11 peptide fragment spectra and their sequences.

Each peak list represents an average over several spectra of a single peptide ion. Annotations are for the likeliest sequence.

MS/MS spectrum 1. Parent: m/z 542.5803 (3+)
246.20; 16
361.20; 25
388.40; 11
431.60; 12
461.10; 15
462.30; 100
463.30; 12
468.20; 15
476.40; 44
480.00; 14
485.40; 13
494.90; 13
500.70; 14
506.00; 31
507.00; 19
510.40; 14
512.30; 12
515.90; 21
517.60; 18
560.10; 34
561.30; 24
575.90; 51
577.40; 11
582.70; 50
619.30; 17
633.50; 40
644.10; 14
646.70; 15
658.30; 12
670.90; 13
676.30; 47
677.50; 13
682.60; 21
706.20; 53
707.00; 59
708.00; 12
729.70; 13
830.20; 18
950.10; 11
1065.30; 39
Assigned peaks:
y2: 246.20
y3: 361.20
y7++: 431.60
y4: 462.30
y4 M+1: 463.30
b5: 560.10
b10++: 582.70
b11++: 633.50
y6-H2O: 658.30
y6: 676.30
b9: 1065.30
Best hit: IMADEFGWDVTDAR (0.99)

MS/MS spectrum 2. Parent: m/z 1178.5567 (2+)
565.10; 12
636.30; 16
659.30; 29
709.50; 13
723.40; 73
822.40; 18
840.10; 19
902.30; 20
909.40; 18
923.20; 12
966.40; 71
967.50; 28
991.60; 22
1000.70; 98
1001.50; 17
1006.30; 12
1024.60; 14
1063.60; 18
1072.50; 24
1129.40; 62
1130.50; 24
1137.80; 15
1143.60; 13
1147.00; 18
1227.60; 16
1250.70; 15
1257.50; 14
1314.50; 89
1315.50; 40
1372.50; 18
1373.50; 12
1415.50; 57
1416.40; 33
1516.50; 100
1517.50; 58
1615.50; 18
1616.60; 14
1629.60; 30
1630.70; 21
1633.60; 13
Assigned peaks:
y4: 565.10
y5: 636.30
b7-H2O: 709.50
y6: 723.40
b8-H2O: 822.40
y7: 909.40
y8: 966.40
y8 M+1: 967.50
y17-H2O++: 991.60
y17++: 1000.70
b10-H2O: 1024.60
y19-H2O++: 1063.60
y19++: 1072.50
y9: 1129.40
y9 M+1: 1130.50
b12: 1227.60
y10: 1257.50
y11: 1314.50
y11 M+1: 1315.50
b13-H2O: 1372.50
b13-H2O M+1: 1373.50
y12: 1415.50
y12 M+1: 1416.40
y13: 1516.50
y13 M+1: 1517.50
y14: 1629.60
y14 M+1: 1630.70
b15: 1633.60
Best hit: IVGSPC(+57.02)LLTTGQYGWSANM(+15.99)ER (0.99)

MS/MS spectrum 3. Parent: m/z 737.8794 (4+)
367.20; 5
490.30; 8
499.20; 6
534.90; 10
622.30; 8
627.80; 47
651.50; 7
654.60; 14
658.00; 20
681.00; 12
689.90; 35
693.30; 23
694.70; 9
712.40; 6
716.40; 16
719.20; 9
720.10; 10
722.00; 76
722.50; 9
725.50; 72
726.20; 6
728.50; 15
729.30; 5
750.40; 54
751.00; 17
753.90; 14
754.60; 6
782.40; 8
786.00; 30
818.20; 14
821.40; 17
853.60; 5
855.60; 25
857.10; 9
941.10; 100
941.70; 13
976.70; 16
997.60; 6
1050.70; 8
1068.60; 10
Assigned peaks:
b4-H2O: 367.20
b13++: 534.90
y21+++: 627.80
y22+++: 651.50
b16++: 654.60
y13++: 658.00
b17-H2O++: 681.00
b17++: 689.90
y14++: 693.30
b18-H2O++: 716.40
y15++ or y25-H2O+++: 722.00
b18++: 725.50
y16++ or b9-H2O: 750.40
b19++: 753.90
b20++: 782.40
y17++: 786.00
b21++: 818.20
y18++ or b10-H2O: 821.40
b22++: 853.60
y30+++: 855.60
y19++: 857.10
y21++: 941.10
y22++: 976.70
b12: 997.60
b13-H2O: 1050.70
b13: 1068.60
Best hit: LATVPTGGAASAAPAAAAGGAAPAAEEAAKEEAK (0.90)

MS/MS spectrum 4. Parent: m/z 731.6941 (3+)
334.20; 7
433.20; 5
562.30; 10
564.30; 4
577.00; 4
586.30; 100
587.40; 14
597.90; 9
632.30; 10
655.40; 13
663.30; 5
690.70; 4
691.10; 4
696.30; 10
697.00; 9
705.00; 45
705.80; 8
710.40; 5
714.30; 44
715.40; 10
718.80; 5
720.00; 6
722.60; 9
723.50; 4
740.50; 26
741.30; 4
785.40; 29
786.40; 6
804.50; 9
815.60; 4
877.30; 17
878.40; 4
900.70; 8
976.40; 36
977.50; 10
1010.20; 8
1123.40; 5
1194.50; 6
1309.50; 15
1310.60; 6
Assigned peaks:
b10++: 562.30
b5: 564.30
y5: 586.30
y5 M+1: 587.40
b11++: 597.90
b12++: 655.40
b6: 663.30
y6-H2O or b13-H2O++: 696.30
b13++: 705.00
y6: 714.30
y6 M+1: 715.40
b14++: 740.50
y7: 785.40
y7 M+1: 786.40
b15++: 804.50
y15++: 815.60
b8: 877.30
b8 M+1: 878.40
b9: 976.40
b9 M+1: 977.50
b19++: 1010.20
b10: 1123.40
b11: 1194.50
b12: 1309.50
b12 M+1: 1310.60
Best hit: M(+15.99)LVGM(+15.99)VDVVFADVAQPDQAR (0.99)

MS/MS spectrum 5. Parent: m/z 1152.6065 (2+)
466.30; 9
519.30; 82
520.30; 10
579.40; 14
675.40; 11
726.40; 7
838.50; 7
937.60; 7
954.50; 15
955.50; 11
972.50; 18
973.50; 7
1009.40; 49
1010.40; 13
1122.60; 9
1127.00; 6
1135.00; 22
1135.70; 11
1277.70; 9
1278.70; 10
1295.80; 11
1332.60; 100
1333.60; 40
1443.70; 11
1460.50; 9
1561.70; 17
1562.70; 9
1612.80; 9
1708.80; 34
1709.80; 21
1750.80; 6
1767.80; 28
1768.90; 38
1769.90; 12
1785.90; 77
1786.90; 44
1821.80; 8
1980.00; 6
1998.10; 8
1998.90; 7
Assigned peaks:
b4-NH3: 466.30
y4: 519.30
y4 M+1: 520.30
b5-NH3: 579.40
y6: 675.40
b6-NH3: 726.40
y7: 838.50
b8-H2O: 954.50
b8: 972.50
b8 M+1: 973.50
y9: 1009.40
y9 M+1: 1010.40
y10: 1122.60
b11-H2O: 1277.70
b11-NH3: 1278.70
b11: 1295.80
y12: 1332.60
y12 M+1: 1333.60
y13-NH3: 1443.70
y13: 1460.50
y14: 1561.70
y14 M+1: 1562.70
b14-NH3: 1612.80
y15: 1708.80
y15 M+1: 1709.80
b16-H2O: 1767.80
b16-NH3: 1768.90
b16-NH3 M+1: 1769.90
b16: 1785.90
b16 M+1: 1786.90
y16: 1821.80
b18-H2O: 1980.00
b18: 1998.10
b18 M+1: 1998.90
Best hit: QQILIFTQPLIGNYGVPDC(+57.02)K (0.99)

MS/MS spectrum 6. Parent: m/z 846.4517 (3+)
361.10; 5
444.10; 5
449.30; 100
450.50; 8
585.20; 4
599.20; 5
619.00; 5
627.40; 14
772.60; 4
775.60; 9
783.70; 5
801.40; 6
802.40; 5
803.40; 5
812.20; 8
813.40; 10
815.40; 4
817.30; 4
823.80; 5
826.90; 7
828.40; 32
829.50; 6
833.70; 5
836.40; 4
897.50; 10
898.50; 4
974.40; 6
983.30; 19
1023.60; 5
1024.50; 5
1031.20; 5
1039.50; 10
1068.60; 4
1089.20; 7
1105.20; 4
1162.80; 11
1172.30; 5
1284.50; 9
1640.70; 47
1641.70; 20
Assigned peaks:
b3: 361.10
y8++: 449.30
b11++: 585.20
y5-NH3: 599.20
y11++: 627.40
y21+++: 775.60
y8: 897.50
y18++: 983.30
y19++: 1039.50
y20++: 1089.20
b20++: 1105.20
y21++: 1162.80
b12: 1284.50
b15: 1640.70
b15 M+1: 1641.70
Best hit: NVFVIGATNRPDQIDPALMRPGR (0.90)

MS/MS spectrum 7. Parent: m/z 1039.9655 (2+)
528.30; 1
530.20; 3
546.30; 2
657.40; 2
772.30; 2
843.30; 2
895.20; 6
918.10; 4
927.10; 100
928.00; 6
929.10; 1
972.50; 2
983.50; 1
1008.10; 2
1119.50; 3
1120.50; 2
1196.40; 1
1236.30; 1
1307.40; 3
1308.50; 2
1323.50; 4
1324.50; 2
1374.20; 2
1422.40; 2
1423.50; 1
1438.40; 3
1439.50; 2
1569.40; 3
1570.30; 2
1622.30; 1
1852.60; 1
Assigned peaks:
y4: 528.30
y5: 657.40
y6: 772.30
y7: 843.30
y15-H2O++: 918.10
y15++: 927.10
y8: 972.50
y9: 1119.50
y9 M+1: 1120.50
b11: 1307.40
b11 M+1: 1308.50
y11: 1323.50
y11 M+1: 1324.50
y12: 1438.40
y12 M+1: 1439.50
y13: 1569.40
y13 M+1: 1570.30
Best hit: LLPWMDGM(+15.99)FEADEAYFK (0.95)

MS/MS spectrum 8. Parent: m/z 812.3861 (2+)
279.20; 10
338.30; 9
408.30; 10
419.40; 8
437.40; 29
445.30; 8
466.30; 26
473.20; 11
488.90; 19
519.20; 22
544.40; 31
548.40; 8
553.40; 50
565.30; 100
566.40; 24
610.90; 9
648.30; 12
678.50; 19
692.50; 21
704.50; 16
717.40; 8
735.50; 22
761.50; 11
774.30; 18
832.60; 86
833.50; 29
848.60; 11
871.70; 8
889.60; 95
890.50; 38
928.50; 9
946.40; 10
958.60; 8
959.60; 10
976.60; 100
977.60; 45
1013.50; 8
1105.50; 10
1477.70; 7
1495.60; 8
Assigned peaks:
y8++: 445.30
y3: 466.30
y9++: 488.90
b4: 519.20
y10-H2O++: 544.40
y4-NH3: 548.40
y10++: 553.40
y4: 565.30
y4 M+1: 566.40
y11++: 610.90
b5: 648.30
y5: 678.50
y12++: 692.50
y6: 735.50
b7-H2O: 774.30
y7: 832.60
y7 M+1: 833.50
y8-H2O: 871.70
y8: 889.60
y8 M+1: 890.50
b9-H2O: 928.50
b9: 946.40
y9-H2O: 958.60
y9-NH3: 959.60
y9: 976.60
y9 M+1: 977.60
b13: 1477.70
Best hit: Q(-17.03)EYDESGPGIVYRK (0.99)

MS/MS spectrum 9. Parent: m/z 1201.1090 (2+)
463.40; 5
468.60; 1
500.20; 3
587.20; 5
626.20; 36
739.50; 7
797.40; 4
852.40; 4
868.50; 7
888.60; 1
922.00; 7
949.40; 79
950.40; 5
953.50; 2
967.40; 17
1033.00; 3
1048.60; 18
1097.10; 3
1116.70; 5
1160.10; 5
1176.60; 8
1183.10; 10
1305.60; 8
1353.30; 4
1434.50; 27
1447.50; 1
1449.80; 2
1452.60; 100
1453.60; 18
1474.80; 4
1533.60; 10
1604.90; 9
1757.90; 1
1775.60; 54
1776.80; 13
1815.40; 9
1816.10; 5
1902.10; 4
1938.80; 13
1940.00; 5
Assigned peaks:
y4: 463.40
b4: 500.20
b5: 587.20
y5: 626.20
y6: 739.50
b7: 797.40
y7: 852.40
b8: 868.50
y8: 949.40
b9: 967.40
y18++: 1033.00
y9: 1048.60
y19++: 1097.10
y10: 1176.60
y11: 1305.60
b12: 1353.30
y12: 1434.50
b13: 1452.60
b13 M+1: 1453.60
y13: 1533.60
y14: 1604.90
b16-H2O: 1757.90
b16: 1775.60
y17: 1902.10
b17: 1938.80
b17 M+1: 1940.00
Best hit: Q(-17.03)PQYSPLAVEEQVPLIYC(+57.02)GVK (0.99)

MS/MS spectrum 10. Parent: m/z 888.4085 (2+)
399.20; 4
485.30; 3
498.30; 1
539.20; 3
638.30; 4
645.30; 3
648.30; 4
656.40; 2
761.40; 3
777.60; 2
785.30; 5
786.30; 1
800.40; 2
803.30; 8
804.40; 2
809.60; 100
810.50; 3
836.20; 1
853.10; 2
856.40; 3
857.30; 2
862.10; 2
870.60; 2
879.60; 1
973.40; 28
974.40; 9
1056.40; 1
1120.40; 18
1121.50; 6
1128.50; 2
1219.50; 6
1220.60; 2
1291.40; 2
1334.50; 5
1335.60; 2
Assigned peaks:
y3: 485.30
b5-H2O: 539.20
b6-H2O: 638.30
y4: 648.30
b6: 656.40
y5: 761.40
b7-H2O: 785.30
y12-H2O++: 800.40
b7: 803.30
b7 M+1: 804.40
y12++: 809.60
y7: 973.40
y7 M+1: 974.40
y8: 1120.40
y8 M+1: 1121.50
b10: 1128.50
y9: 1219.50
y9 M+1: 1220.60
y10: 1334.50
y10 M+1: 1335.60
Best hit: SAPWDVM(+15.99)PDLYFYR (0.99)

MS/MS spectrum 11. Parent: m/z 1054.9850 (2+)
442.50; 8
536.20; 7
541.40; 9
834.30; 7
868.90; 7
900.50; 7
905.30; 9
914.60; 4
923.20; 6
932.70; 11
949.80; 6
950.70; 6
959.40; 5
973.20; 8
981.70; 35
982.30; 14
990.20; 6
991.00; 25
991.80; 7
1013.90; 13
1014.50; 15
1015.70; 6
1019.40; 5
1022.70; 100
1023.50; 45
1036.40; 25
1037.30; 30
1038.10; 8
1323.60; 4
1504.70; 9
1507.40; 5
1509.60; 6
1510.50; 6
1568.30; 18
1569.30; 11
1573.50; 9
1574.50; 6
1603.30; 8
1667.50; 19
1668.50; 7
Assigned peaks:
b4: 536.20
y5: 541.40
b14++: 834.30
b17++ or y17-H2O++: 981.70
y17++: 991.00
y9-H2O: 1036.40
b9-H2O or y9-NH3: 1037.30
b13: 1568.30
b13 M+1: 1569.30
y14: 1573.50
y14 M+1: 1574.50
b14: 1667.50
b14 M+1: 1668.50
Best hit: KYEDM(+15.99)SPSTHNM(+15.99)DVPVVK (0.90)

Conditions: Species sampled: Schizosaccharomyces pombe. Fragmentation technique: CID. Expect fragment mass errors of up to 0.5 m/z.